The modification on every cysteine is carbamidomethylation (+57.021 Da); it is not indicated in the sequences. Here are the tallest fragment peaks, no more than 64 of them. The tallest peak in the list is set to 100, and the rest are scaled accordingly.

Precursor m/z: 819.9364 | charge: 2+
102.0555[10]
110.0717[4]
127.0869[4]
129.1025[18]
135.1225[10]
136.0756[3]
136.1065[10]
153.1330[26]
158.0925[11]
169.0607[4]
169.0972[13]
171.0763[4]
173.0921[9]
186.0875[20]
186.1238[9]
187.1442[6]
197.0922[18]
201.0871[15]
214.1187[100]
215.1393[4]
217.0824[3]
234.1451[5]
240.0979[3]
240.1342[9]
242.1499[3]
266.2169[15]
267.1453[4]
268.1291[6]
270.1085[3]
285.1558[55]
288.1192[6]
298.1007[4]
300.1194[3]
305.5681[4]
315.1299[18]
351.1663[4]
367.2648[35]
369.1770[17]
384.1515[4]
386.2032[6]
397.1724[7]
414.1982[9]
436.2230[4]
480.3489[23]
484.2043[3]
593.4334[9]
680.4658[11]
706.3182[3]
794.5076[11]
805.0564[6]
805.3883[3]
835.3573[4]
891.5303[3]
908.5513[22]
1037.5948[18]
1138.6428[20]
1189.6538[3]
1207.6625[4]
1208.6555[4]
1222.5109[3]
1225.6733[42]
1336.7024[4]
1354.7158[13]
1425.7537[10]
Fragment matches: y1 +K[Label:13C(6)] (153.1330), y2 +I (266.2169), y3 +T (367.2648), y4 +L (480.3489), y5 +L (593.4334), y6 +S (680.4658), y7 +N (794.5076), y8 +N (908.5513), y9 +E (1037.5948), y10 +T (1138.6428), y11 +S (1225.6733), y12 +E (1354.7158), y13 +A (1425.7537), b2 +VN (214.1187), b3 +A (285.1558), b4 +E (414.1982), y1-H2O (135.1225), y1-NH3 (136.1065), y8-NH3 (891.5303), y11-H2O (1207.6625), y11-NH3 (1208.6555), y12-H2O (1336.7024), b2-NH3 (197.0922), b3-H2O (267.1453), b3-NH3 (268.1291), b4-NH3 (397.1724), b5-NH3 (484.2043), a2 (186.1238), a4 (386.2032), internal NA-CO (158.0925), internal AE-CO (173.0921), internal NA (186.0875), internal LT-CO (187.1442), internal AE (201.0871), internal LT (215.1393), internal ES (217.0824), internal AES-H2O (270.1085), internal AES (288.1192), internal NAE (315.1299), immonium E (102.0555)
Proposed peptide: VNAESTENNSLLTIK[Label:13C(6)]
Certainty: secure
Monoisotopic mass: 1637.8568 Da
Precursor error: +0.9 ppm
Cleavages seen: 13 of 14
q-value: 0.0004
From protein: Titin (Ttn, A2ASS6)
Order taken from the database: V1-N2

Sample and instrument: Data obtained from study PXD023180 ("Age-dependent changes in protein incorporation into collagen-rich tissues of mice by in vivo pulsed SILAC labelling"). The sample analysed here came from Mus musculus. Conditions of this sample: treatment: pulsed SILAC heavy lysine diet. The peptides come from proteins digested with trypsin. Fragmentation mode: HCD.